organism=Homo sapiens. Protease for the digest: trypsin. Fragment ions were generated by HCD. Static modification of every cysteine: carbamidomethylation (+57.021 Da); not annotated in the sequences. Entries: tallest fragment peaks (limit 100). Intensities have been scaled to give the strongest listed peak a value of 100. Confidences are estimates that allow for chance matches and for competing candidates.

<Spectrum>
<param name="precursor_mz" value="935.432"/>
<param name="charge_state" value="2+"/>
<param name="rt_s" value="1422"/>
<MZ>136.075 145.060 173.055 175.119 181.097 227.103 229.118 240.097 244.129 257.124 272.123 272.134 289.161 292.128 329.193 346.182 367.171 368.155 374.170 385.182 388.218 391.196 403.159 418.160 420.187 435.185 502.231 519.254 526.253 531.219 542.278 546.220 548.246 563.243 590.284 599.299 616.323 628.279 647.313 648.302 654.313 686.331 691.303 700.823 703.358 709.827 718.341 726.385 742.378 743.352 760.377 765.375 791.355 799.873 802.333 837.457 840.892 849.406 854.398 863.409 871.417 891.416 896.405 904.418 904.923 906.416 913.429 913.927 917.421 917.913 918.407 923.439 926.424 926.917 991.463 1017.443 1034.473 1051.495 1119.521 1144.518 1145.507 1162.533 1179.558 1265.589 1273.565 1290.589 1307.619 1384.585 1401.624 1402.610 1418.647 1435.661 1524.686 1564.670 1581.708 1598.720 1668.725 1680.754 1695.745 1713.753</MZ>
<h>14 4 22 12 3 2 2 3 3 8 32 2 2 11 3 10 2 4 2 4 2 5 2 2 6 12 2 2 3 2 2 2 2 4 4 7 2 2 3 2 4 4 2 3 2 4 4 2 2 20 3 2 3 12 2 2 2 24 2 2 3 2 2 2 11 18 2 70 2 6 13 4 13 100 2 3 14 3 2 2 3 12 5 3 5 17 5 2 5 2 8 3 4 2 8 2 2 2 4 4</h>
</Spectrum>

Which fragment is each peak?
175.12 -> y_1+, 289.16 -> y_2+, 346.18 -> y_3+, 616.32 -> y_6+, 703.36 -> y_7+, 760.38 -> y_8+, 923.44 -> y_9+, 1051.50 -> y_10+, 526.25 -> y_10++, 1179.56 -> y_11+, 590.28 -> y_11++, 1307.62 -> y_12+, 654.31 -> y_12++, 1435.66 -> y_13+, 718.34 -> y_13++, 1598.72 -> y_14+, 799.87 -> y_14++, 849.41 -> y_15++, 173.06 -> b_1+, 272.12 -> b_2+, 435.19 -> b_3+, 563.24 -> b_4+, 691.30 -> b_5+, 1524.69 -> b_13+, 1581.71 -> b_14+, 791.36 -> b_14++, 1695.75 -> b_15+, 272.13 -> y_2-NH3+, 542.28 -> y_5-NH3+, 599.30 -> y_6-NH3+, 686.33 -> y_7-NH3+, 743.35 -> y_8-NH3+, 906.42 -> y_9-NH3+, 1034.47 -> y_10-NH3+, 1162.53 -> y_11-NH3+, 1290.59 -> y_12-NH3+, 1418.65 -> y_13-NH3+, 709.83 -> y_13-NH3++, 840.89 -> y_15-NH3++, 546.22 -> b_4-NH3+, 802.33 -> b_6-NH3+, 1564.67 -> b_14-NH3+, 145.06 -> a_1+, 244.13 -> a_2+, 926.42 -> precursor-H2O++, 926.92 -> precursor-NH3++, 257.12 -> internal QQ, 292.13 -> internal YQ, 385.18 -> internal QQQ, 391.20 -> internal VYQ, 420.19 -> internal YQQ, 519.25 -> internal VYQQ, 548.25 -> internal YQQQ, 136.08 -> imm. Y

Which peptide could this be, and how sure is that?
- (carb)-EVYQQQQYGSGGRGNR 99%

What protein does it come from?
Heterogeneous nuclear ribonucleoprotein A/B (HNRNPAB, Q99729), residues 233 to 248.

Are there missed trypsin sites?
Missed cleavage count: 1; located after R13.

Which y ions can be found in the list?
y1, y2, y3, y6, y7, y8, y9, y10, y11, y12, y13, y14 and y15.